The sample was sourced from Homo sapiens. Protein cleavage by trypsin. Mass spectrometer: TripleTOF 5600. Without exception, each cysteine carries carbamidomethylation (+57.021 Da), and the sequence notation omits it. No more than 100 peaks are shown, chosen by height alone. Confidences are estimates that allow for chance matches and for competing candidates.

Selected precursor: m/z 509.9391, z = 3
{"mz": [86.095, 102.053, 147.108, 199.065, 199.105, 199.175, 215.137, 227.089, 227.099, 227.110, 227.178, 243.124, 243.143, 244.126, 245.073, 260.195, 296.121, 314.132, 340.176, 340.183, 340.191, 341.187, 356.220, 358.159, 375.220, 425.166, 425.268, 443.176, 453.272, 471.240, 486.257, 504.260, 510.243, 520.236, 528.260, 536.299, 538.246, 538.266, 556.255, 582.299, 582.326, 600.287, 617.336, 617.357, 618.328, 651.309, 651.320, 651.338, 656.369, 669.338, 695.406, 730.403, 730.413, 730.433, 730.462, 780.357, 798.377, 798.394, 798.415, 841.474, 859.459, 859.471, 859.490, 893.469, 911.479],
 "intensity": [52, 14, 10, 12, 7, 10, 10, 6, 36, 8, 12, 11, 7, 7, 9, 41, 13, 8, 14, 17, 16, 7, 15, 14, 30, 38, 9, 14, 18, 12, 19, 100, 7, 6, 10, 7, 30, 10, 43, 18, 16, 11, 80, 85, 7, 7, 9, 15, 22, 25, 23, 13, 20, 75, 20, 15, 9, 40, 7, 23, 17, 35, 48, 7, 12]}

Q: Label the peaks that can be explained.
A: L/I immonium = 86.095, a1 = 102.053, PE-CO internal = 199.105, PE internal = 227.099, ED internal = 245.073, y2 = 260.195, b3-H2O = 296.121, b3 = 314.132, PEL internal = 340.183, PEL internal M+1 = 341.187, IED internal = 358.159, y3 = 375.220, b4-H2O = 425.166, b4 = 443.176, LIED internal = 471.240, y4-H2O = 486.257, y4 = 504.260, a5 = 528.260, b5-H2O = 538.246, b5 = 556.255, y5 = 617.357, b6-H2O = 651.338, y11++ = 656.369, b6 = 669.338, y6 = 730.433, b7-H2O = 780.357, b7 = 798.394, y7-H2O = 841.474, y7 = 859.471, b8-H2O = 893.469, b8 = 911.479

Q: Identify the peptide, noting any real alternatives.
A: ESPELLELIEDLK
Match probability: 0.99

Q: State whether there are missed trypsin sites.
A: Zero missed sites.

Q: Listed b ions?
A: b3, b4, b5, b6, b7 and b8.

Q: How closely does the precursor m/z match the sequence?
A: The error is -8.2 ppm, given a calculated m/z of 509.9433.

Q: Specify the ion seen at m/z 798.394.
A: Peak at m/z 798.394, assigned b7: the first 7 residues (ESPELLE), charge 1+.